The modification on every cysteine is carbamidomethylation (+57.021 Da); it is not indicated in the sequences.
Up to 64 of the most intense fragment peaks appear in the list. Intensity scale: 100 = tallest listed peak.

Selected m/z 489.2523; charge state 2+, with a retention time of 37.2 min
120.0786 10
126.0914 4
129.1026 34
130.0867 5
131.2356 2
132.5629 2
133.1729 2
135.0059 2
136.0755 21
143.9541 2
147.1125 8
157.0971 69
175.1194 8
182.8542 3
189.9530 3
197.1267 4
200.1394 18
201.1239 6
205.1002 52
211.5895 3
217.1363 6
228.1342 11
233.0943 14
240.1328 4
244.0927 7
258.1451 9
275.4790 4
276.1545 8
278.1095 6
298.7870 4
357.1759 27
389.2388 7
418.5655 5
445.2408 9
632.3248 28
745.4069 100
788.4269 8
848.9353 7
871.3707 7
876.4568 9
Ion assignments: 129.1026 (y1-H2O), 130.0867 (y1-NH3), 147.1125 (y1), 200.1394 (int LN-CO), 205.1002 (a2), 228.1342 (int LN), 233.0943 (b2), 244.0927 (int NE), 258.1451 (y2-H2O), 276.1545 (y2), 357.1759 (int LNE), 389.2388 (y3), 632.3248 (y5), 745.4069 (y6)
Putative peptide: TMLNEIEK, probability 0.99
Mods: none | Elemental formula: C41H72N10O15S | Mass error: +0.1 ppm | Explained intensity: 61% | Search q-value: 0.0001 | Source protein: Antigen 332, DBL-like protein (PF3D7_1149000, Q8IHN4) | Location: 117-124 | Organism: Plasmodium falciparum | Measured neutral mass: 976.490 Da | Stretches of unproven order: T1-M2, N4-E5

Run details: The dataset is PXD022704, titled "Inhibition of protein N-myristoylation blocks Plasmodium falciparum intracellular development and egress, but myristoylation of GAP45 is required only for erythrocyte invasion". The sample was prepared from Plasmodium falciparum 3D7. Saponin-lysed parasites; YnMyr-labelled proteins clicked to AzTB biotin, neutravidin-enriched, reduced, alkylated, on-bead trypsin digested, StageTip desalted; nanoLC C18 50 cm, Q Exactive DDA HCD, label-free quantification. Proteins were digested with trypsin. Instrument: Q Exactive.